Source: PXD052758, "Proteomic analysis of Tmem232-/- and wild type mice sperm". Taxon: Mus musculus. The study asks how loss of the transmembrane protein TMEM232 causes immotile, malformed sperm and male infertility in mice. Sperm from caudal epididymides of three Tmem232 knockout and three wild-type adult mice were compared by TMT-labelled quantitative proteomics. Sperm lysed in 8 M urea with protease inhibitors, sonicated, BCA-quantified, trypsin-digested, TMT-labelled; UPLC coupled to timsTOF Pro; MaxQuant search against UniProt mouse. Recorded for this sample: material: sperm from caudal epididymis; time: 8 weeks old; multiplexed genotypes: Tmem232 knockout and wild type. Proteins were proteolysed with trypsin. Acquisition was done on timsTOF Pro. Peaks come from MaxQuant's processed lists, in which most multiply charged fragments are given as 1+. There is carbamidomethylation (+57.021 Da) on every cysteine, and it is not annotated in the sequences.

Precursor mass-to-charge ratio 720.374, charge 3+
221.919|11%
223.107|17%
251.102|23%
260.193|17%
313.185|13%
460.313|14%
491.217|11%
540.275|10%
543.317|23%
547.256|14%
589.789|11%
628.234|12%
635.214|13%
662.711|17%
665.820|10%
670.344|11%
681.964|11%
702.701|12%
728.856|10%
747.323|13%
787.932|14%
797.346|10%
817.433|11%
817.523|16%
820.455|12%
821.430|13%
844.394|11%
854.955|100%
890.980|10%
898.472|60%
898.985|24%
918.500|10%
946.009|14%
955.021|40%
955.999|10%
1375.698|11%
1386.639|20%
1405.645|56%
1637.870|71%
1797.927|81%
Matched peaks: 223.107 is a2, 251.102 is b2, 460.313 is y4, 854.955 is y16^2+, 898.472 is y17^2+, 946.009 is y18-H2O^2+, 955.021 is y18^2+, 1637.870 is y15
First choice: SYLSASLSEHHMATLASIIK, probability 0.90
Modifications: none | Chemical formula: C95H155N25O30S | Theoretical neutral mass: 2158.1092 Da | Share of listed intensity explained: 39% | Backbone bonds with an ion: 5 of 19 | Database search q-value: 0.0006 | Protein match: E3 ubiquitin-protein ligase UBR4 (Ubr4, A2AN08) | Precursor neutral mass: 2158.100 Da | Residues the ladder does not order: S1-Y2, S6-A16, S17-K20